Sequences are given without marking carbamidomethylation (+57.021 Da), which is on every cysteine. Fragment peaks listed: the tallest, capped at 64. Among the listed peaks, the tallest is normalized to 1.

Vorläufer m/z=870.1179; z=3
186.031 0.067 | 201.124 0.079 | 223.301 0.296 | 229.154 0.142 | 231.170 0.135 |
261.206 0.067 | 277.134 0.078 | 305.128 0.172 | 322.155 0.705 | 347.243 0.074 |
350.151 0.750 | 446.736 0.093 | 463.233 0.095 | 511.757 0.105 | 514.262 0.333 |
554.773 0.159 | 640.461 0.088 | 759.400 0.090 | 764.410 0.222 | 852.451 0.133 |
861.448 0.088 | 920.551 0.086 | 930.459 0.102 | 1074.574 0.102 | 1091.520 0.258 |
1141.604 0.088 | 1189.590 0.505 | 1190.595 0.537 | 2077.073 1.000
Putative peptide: IREDLHQESVLITWHYVEEVL [90%]
Modified residues: none
Share of listed intensity explained: 44%
Neutral mass: 2607.332 Da
Residues whose order the peaks leave open: I1-D4, L5-H6, E8-S9, V10-E19, V20-L21
Fragment matches: [(231.170, "y2"), (514.262, "b4"), (764.410, "b6"), (446.736, "b7^2+"), (554.773, "b9^2+"), (1189.590, "b19^2+"), (2077.073, "y17-H2O"), (1091.520, "b9-NH3"), (759.400, "b13-NH3^2+"), (852.451, "b14-NH3^2+")]

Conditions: The sample was obtained from Nitrososphaera viennensis EN76. Sample details: strain: EN76; material: cells; treatment: copper limitation (TETA chelator); time: 13 days; extract: TRIzol protein extract. Proteolysis was carried out with trypsin. Tandem mass spectra were obtained on Q Exactive Plus. These are deconvoluted peaks, so an ion of higher charge, the precursor included, can appear at its 1+ m/z.